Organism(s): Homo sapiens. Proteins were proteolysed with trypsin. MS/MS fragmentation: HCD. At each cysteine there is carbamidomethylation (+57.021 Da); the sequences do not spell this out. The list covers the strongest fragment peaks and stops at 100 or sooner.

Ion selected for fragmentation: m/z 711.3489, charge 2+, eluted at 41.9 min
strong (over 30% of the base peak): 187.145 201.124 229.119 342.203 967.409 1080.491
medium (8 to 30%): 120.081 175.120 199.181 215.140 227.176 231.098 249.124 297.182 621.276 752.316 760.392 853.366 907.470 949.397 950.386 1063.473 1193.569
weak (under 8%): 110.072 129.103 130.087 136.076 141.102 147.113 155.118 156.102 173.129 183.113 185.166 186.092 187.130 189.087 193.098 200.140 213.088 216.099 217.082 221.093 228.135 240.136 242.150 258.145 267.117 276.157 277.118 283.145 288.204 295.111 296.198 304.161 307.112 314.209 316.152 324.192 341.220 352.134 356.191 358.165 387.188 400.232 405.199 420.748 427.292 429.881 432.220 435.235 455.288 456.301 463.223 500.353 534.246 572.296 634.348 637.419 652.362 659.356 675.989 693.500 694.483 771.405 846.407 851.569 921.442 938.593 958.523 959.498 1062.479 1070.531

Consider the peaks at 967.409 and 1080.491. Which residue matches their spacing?
The gap comes to 113.082. The residue that fits is leucine or isoleucine (L/I), residue mass 113.084.

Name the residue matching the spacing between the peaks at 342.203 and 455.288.
Gap 113.085: leucine or isoleucine (L/I), residue mass 113.084.

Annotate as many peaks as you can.
147.113 y1 +K
276.157 y2 +E
405.199 y3 +E
534.246 y4 +Q(+0.98)
621.276 y5 +S
752.316 y6 +M
853.366 y7 +T
967.409 y8 +N
1080.491 y9 +L
1193.569 y10 +L
229.119 b2 +DL
342.203 b3 +L
455.288 b4 +L
129.103 y1-H2O
130.087 y1-NH3
258.145 y2-H2O
387.188 y3-H2O
949.397 y8-H2O
950.386 y8-NH3
1062.479 y9-H2O
1063.473 y9-NH3
324.192 b3-H2O
652.362 b6-H2O
201.124 a2
314.209 a3
427.292 a4
189.087 int SQ(+0.98)-CO
199.181 int LL-CO
200.140 int LN-CO
216.099 int NT
217.082 int SQ(+0.98)
227.176 int LL
228.135 int LN
341.220 int LLN

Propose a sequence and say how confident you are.
DLLLNTMSQ(+0.98)EEK (0.99)

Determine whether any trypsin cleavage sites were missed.
No missed cleavages.

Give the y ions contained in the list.
y1, y2, y3, y4, y5, y6, y7, y8, y9 and y10.

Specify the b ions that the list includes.
b2, b3 and b4.

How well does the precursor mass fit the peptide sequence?
We calculate m/z 711.3451, so the error is +5.4 ppm.